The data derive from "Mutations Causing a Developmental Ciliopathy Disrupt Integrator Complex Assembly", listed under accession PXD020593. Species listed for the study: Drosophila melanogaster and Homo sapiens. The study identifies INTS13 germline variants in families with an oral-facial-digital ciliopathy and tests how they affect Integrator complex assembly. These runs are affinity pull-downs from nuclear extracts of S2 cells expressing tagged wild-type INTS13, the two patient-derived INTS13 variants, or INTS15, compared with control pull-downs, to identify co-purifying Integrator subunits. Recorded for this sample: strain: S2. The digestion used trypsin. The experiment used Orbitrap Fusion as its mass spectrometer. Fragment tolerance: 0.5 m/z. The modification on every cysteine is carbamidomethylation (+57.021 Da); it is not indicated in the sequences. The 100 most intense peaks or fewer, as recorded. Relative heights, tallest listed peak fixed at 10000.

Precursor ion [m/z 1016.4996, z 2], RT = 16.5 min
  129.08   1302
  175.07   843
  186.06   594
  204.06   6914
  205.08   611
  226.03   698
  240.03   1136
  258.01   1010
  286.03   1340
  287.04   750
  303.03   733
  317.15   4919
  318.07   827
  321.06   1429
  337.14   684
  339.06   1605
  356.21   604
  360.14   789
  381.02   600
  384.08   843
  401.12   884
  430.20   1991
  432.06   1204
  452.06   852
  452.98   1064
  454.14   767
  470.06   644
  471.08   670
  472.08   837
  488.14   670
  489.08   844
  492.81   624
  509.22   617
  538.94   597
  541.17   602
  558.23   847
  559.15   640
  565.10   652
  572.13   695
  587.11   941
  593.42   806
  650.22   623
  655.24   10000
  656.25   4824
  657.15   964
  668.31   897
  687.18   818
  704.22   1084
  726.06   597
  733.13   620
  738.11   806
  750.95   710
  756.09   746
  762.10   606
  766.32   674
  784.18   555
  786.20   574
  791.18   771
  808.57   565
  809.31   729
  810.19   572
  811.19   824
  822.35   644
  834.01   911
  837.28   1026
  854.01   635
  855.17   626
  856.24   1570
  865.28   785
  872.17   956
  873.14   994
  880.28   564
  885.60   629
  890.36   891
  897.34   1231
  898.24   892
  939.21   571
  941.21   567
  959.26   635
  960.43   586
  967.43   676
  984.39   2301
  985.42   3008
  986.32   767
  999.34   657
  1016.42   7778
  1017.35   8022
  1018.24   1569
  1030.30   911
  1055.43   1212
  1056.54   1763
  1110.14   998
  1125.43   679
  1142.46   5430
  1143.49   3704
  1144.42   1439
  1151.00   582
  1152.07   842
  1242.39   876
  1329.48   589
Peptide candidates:
- SSEQGTNSVSASNQPQLLGK: 0.99
Chemical formula: C82H138N26O34
Calculated monoisotopic mass: 2030.9869 Da
Precursor error: -1.1 ppm
Intensity explained: 46%
Backbone bonds with an ion: 14 of 19
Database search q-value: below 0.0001
Source protein: LD07342p (mip130, Q9W542)
Organism: Drosophila melanogaster
Neutral mass: 2030.985 Da
Identified fragments:
- 204.06: y2
- 317.15: y3
- 430.20: y4
- 558.23: y5
- 655.24: y6
- 897.34: y8
- 984.39: y9
- 1055.43: y10
- 1142.46: y11
- 175.07: b2
- 432.06: b4
- 489.08: b5
- 704.22: b7
- 791.18: b8
- 890.36: b9
- 186.06: y2-H2O
- 541.17: y5-NH3
- 766.32: y7-NH3
- 880.28: y8-NH3
- 967.43: y9-NH3
- 1125.43: y11-NH3
- 286.03: b3-H2O
- 471.08: b5-H2O
- 472.08: b5-NH3
- 572.13: b6-H2O
- 687.18: b7-NH3
- 872.17: b9-H2O
- 959.26: b10-H2O
- 1030.30: b11-H2O
- 656.25: y6 isotope
- 898.24: y8 isotope
- 1143.49: y11 isotope